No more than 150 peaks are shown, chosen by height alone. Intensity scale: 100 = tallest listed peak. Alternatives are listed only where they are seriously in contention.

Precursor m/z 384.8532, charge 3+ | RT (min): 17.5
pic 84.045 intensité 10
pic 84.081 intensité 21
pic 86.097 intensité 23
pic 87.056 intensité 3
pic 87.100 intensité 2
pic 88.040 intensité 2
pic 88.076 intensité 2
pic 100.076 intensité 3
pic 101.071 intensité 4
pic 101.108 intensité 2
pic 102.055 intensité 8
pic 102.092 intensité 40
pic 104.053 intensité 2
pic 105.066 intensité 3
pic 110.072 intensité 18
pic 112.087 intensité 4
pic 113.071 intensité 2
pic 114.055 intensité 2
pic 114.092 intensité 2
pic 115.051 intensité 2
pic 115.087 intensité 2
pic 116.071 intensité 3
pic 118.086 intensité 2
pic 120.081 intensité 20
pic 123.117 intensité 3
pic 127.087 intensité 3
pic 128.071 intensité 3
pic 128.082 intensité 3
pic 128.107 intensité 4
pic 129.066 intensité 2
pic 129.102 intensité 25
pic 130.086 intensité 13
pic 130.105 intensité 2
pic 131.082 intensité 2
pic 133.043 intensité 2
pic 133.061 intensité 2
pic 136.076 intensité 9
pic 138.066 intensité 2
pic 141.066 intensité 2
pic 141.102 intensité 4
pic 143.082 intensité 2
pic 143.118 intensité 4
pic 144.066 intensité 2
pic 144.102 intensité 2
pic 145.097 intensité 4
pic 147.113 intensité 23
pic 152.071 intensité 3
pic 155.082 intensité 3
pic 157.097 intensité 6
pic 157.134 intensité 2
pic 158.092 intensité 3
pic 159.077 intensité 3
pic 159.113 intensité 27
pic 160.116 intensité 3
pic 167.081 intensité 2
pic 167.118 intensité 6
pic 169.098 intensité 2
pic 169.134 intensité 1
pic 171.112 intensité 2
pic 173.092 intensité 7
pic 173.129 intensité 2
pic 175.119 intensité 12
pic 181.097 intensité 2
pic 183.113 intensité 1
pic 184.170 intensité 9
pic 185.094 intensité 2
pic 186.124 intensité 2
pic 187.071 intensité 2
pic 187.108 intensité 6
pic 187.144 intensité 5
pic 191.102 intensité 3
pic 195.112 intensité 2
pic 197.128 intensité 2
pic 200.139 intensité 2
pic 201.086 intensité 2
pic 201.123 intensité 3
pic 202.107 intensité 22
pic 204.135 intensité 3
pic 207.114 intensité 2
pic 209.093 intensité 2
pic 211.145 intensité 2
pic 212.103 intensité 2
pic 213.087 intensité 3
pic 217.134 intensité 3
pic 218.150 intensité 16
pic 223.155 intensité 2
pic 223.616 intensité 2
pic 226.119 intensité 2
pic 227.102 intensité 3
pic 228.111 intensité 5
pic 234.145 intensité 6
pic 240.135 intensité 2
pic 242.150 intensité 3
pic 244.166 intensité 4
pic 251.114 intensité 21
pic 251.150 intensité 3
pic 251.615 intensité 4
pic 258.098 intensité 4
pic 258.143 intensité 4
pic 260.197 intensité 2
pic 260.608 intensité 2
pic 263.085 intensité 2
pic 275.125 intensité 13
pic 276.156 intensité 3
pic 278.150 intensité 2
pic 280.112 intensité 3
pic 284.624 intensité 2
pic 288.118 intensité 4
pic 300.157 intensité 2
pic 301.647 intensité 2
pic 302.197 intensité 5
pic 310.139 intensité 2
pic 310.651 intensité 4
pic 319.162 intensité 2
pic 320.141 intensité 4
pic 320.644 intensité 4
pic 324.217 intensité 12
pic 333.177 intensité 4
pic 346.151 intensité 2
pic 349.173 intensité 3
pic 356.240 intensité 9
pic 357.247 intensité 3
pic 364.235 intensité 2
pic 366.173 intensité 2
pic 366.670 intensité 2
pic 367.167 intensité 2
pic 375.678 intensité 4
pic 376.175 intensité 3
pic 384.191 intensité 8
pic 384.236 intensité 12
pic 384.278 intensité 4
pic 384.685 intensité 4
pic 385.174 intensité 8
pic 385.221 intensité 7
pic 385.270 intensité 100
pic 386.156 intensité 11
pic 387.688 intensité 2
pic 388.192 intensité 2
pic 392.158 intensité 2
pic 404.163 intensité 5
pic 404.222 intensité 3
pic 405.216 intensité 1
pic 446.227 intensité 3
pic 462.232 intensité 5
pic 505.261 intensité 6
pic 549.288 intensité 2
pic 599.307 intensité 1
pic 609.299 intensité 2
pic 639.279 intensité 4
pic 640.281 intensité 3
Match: HHEPFTADAK (99%)
PTMs: none
Chemical formula: C51H73N15O16
Mass error: +1.6 ppm
Intensity explained: 27%
Backbone bonds with an ion: 7 of 9
Protein match: Clustered mitochondria protein homolog (clu-1, P34466)
Residues: 939-948
Species: Caenorhabditis elegans
Assigned peaks: immonium E-H2O 84.045; immonium K-NH3 84.081; immonium D 88.040; immonium K 101.108; immonium E 102.055; immonium H 110.072; immonium F 120.081; y_1-H2O 129.102; y_1-NH3 130.086; y_1-H2O 13C 130.105; b_2++ 138.066; y_1 147.113; y_2-H2O 200.139; y_2-NH3 201.123; y_2 218.150; b_4++ 251.114; b_4++ 13C 251.615; b_2 275.125; int(TAD) 288.118; y_3 333.177; b_3 404.163; y_5 505.261

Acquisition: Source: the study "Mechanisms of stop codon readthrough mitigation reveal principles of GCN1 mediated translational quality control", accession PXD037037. The study covers Caenorhabditis elegans and Homo sapiens. Proteolysis was carried out with trypsin. Instrument and fragmentation method: Q Exactive HF, HCD.